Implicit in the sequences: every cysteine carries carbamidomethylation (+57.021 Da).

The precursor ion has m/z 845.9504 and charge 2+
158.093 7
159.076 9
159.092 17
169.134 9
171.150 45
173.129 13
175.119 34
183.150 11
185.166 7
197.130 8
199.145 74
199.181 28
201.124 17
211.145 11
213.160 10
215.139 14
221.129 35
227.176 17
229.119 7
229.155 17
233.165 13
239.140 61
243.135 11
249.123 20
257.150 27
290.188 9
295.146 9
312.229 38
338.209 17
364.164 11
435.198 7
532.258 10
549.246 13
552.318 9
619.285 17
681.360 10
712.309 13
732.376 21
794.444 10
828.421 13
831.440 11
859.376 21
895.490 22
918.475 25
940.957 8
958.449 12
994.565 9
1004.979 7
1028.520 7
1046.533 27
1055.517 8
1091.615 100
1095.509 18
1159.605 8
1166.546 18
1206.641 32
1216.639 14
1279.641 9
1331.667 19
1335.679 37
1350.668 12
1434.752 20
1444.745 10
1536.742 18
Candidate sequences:
1) [Acetyl]-LTVEDPVTLEYITR (confidence 80%)
2) another sequence or form (confidence 20%)
Neutral mass: 1689.886 Da
Interpreted peaks: y(1)-NH3 158.093; y(1) 175.119; a(2) 229.155; b(2)-H2O 239.140; b(2) 257.150; b(3)-H2O 338.209; y(4) 552.318; y(5) 681.360; y(6) 794.444; y(7) 895.490; y(8) 994.565; y(9) 1091.615; y(10) 1206.641; y(11) 1335.679; y(12) 1434.752

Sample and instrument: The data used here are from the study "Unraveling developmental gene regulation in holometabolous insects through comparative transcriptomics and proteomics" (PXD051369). Sample source (organism): Bombyx mori. Conditions of this sample: material: whole animal; time: pupa, day 3 post-pupation; stage: pupa. Proteins were subjected to digestion with trypsin. Setup: Orbitrap Exploris 480, HCD.